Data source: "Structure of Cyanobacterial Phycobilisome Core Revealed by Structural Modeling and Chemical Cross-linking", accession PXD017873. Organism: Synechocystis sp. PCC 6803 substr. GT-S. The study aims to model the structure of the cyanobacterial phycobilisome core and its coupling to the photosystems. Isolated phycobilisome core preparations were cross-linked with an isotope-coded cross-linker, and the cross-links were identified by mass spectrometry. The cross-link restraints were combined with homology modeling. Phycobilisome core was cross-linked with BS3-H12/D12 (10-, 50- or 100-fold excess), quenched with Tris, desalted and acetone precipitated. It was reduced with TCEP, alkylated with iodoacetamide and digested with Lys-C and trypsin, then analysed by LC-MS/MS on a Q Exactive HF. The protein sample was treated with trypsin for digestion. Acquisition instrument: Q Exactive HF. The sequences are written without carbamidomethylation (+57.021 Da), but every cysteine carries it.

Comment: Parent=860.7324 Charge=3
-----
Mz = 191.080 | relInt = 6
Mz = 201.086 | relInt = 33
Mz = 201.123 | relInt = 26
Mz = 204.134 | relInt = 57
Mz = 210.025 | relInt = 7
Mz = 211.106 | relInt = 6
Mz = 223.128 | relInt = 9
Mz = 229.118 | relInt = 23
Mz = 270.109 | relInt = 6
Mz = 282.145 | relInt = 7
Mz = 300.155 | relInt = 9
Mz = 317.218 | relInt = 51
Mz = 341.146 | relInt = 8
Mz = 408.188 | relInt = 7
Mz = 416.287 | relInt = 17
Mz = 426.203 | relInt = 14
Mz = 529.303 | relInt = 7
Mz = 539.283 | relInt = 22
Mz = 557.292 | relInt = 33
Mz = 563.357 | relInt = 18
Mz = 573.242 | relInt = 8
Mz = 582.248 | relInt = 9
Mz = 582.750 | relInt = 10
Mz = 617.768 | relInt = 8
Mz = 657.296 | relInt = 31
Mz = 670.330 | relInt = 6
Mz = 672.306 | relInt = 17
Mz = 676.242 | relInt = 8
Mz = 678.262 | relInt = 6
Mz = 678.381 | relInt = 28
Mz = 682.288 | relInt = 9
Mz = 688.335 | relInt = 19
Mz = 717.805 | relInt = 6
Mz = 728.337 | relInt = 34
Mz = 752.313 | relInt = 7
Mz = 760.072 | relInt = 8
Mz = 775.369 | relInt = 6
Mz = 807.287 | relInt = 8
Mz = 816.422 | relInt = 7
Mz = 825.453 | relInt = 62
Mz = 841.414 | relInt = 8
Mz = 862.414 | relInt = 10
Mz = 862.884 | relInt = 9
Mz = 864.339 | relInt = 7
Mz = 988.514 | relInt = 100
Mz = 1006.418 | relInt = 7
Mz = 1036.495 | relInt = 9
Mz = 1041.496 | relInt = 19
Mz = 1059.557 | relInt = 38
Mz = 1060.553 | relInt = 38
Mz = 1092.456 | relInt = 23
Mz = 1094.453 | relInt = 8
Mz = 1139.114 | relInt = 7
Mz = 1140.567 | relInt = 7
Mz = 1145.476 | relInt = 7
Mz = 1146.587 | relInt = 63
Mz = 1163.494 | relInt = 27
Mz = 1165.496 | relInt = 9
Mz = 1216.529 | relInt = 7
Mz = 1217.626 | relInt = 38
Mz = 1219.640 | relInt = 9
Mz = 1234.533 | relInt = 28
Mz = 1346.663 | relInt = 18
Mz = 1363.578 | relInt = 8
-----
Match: EVASGLMSSDDAAEASAYFDFVIGK
Assignment confidence: high, 99%
Modifications: none; Theoretical neutral mass: 2579.1737 Da; Share of listed intensity explained: 72%; Bonds covered: 18 of 24; Source protein: Allophycocyanin alpha chain (apcA, Q01951); Observed mass: 2579.175 Da; Order not fixed by the main ion series: E1-V2, S4-L6, S9-D11, G24-K25
Peak identities: 201.086 = AE internal, 201.123 = a2+, 204.134 = y2+, 211.106 = b2-H2O+, 229.118 = b2+, 282.145 = b3-H2O+, 300.155 = b3+, 317.218 = y3+, 416.287 = y4+, 426.203 = b5-H2O+, 529.303 = a6+, 539.283 = b6-H2O+, 557.292 = b6+, 563.357 = y5+, 670.330 = b7-H2O+, 678.381 = y6+, 688.335 = b7+, 775.369 = b8+, 825.453 = y7+, 988.514 = y8+, 1059.557 = y9+, 1060.553 = y9+ 13C, 1092.456 = b11+, 1145.476 = b12-H2O+, 1146.587 = y10+, 1163.494 = b12+, 1216.529 = b13-H2O+, 1217.626 = y11+, 1234.533 = b13+, 1346.663 = y12+, 1363.578 = b14+